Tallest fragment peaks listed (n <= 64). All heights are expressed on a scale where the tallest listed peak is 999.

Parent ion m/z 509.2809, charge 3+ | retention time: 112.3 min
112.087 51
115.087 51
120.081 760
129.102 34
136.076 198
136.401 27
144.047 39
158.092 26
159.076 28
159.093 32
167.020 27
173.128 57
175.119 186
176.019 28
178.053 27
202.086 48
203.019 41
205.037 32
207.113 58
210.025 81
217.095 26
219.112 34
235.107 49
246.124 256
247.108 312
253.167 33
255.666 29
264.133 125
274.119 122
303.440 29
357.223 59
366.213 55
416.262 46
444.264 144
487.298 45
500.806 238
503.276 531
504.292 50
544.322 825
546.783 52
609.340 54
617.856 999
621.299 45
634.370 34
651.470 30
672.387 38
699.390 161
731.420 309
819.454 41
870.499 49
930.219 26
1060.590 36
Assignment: QYFSIRPFAIQR, 99%
Modified residues: none
Mass error: +0.5 ppm
Explained intensity: 79%
Measured neutral mass: 1524.821 Da
Stretches of unproven order: I10-Q11
Ion assignments:
112.087 51 imm(R-NH3)
115.087 51 ?
120.081 760 imm(F)
129.102 34 ?
136.076 198 imm(Y)
136.401 27 ?
144.047 39 ?
158.092 26 y1-NH3
159.076 28 ?
159.093 32 ?
167.020 27 ?
173.128 57 ?
175.119 186 y1
176.019 28 ?
178.053 27 ?
202.086 48 ?
203.019 41 ?
205.037 32 ?
207.113 58 int FS-CO
210.025 81 ?
217.095 26 int FS-H2O
219.112 34 int FA
235.107 49 int FS
246.124 256 ?
247.108 312 ?
253.167 33 ?
255.666 29 ?
264.133 125 a2
274.119 122 b2-H2O
303.440 29 ?
357.223 59 int SIR
366.213 55 y6²⁺
416.262 46 y3
444.264 144 y7²⁺
487.298 45 y4
500.806 238 y8²⁺
503.276 531 precursor-H2O³⁺
504.292 50 int FSIR
544.322 825 y9²⁺
546.783 52 b9-H2O²⁺
609.340 54 y10-NH3²⁺
617.856 999 y10²⁺
621.299 45 b5-H2O
634.370 34 y5
651.470 30 ?
672.387 38 ?
699.390 161 y11²⁺
731.420 309 y6
819.454 41 ?
870.499 49 y7-NH3
930.219 26 ?
1060.590 36 ?

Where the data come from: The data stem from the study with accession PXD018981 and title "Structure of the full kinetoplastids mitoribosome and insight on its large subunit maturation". Species in the dataset: Leishmania tarentolae and Trypanosoma cruzi cruzi. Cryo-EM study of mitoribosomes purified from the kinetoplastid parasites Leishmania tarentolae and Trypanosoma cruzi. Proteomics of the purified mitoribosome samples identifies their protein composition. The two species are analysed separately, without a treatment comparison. The proteins had been digested by trypsin. Recorded on Q Exactive.